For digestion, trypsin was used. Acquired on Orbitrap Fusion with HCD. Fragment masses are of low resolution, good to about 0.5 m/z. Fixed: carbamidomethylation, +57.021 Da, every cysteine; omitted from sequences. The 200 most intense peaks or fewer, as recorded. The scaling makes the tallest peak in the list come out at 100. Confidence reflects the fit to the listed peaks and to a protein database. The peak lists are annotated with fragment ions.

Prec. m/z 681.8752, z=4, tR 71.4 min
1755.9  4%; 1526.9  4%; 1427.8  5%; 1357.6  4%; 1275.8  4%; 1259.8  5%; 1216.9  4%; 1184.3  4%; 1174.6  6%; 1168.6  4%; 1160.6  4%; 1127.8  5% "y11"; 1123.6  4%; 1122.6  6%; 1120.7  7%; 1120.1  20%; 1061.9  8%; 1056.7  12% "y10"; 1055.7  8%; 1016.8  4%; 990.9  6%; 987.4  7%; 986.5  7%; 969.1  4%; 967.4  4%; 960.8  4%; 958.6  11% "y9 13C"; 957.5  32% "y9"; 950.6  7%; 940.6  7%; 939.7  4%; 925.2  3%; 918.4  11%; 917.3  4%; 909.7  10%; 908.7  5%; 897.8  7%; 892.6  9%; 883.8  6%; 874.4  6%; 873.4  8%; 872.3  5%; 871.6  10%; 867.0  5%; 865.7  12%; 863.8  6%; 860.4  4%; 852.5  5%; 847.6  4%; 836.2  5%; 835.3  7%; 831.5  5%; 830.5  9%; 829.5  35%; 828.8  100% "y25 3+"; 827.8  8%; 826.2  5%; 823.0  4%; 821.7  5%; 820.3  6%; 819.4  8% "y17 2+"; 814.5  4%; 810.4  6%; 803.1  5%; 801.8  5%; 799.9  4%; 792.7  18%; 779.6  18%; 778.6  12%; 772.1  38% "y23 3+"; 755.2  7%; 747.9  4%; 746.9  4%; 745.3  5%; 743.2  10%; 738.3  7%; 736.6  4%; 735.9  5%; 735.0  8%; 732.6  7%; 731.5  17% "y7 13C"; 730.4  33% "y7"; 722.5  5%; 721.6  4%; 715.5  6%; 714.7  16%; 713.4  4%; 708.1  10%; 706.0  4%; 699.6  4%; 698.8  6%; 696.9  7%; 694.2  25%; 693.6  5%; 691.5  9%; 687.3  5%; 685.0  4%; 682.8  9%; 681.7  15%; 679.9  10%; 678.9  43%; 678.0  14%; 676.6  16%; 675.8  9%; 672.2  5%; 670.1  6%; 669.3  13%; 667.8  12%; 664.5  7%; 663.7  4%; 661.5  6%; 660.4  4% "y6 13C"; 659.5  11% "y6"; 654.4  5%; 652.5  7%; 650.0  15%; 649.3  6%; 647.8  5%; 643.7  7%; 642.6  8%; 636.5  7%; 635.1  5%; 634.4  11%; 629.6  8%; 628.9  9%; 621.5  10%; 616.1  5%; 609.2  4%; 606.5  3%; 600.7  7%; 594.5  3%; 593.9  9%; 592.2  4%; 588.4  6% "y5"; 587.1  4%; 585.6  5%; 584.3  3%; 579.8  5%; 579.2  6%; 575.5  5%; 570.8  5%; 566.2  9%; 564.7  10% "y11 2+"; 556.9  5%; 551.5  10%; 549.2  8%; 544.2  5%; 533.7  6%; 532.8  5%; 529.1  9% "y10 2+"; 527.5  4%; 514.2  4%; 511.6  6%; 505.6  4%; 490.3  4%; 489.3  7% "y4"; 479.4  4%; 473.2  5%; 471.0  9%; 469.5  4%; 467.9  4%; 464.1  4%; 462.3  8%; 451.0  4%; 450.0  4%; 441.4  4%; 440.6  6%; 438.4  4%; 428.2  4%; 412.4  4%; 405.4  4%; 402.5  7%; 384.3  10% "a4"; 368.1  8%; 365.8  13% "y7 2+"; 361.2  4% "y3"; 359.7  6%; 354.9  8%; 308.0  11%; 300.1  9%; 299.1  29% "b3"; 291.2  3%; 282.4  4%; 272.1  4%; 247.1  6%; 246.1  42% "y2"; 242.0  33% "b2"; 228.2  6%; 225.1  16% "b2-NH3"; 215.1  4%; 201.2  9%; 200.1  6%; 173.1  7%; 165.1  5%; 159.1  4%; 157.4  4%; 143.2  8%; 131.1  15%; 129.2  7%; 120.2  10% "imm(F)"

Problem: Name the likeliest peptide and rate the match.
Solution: IQGISFGLRDPAAAEAAVQVAAVKDAR
Chance of being right: 99%
Lower-ranked matches: none

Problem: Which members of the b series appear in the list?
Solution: b2 and b3.

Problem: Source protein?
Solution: SIMPL domain-containing protein (KEC54_01315, A0AAX3WFN9), residues 144 to 170 (other genes whose proteins hold it: 1).